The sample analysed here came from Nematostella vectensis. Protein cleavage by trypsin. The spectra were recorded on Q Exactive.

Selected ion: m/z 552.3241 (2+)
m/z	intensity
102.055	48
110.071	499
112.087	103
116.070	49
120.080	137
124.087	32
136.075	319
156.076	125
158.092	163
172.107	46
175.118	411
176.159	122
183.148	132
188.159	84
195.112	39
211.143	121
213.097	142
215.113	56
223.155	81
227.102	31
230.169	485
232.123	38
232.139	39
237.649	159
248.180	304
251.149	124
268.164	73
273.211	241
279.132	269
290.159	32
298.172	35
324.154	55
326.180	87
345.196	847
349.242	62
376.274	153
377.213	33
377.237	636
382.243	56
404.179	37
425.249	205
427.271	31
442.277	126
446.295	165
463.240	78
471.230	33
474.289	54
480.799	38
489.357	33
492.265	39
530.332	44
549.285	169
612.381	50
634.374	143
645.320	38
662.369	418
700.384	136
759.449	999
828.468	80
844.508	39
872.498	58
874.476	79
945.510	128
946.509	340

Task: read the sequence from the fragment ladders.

At charge 2+, a precursor m/z of 552.3241 gives a neutral mass of 1102.634 Da.

y series, reading in from the C-terminus, initial value water plus a proton (19.018):
y1 175.118: +156.100 = R
y ion 442.277: +267.159 = a gap that this step does not resolve
y ion 612.381: +170.104 = maybe A + V, or G + L/I; order not shown
y ion 759.449: +147.068 = F
Last y ion to MH+: 344.19 = D with the terminal +229.16

Starting from a proton (1.007), the b series reads from the N-terminus:
b1 345.196: +344.189 = D with the terminal +229.16
b2 492.265: +147.069 = F
b3 549.285: +57.020 = G
b4 662.369: +113.084 = L/I

So far the sequence reads [TMT6plex]-DFGL[267.159 Da]R, with masses in place of the unread parts. I and L are not distinguished.

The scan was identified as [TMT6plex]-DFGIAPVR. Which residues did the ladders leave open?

267.159 Da is APV, whose residues add up to 267.158.
Total: 1102.634 Da calculated, 1102.634 Da from the precursor.

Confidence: 0.90
Fragment ions: 759.449 is y7+, 345.196 is b1+, 230.169 is whole tag, 662.369 is b4+, 175.118 is y1+, 425.249 is y4-NH3+, 549.285 is b3+, 158.092 is y1-NH3+, 634.374 is a4+, 120.080 is imm. F, 442.277 is y4+, 112.087 is imm. R-NH3, 268.164 is internal-APV, 612.381 is y6+, 492.265 is b2+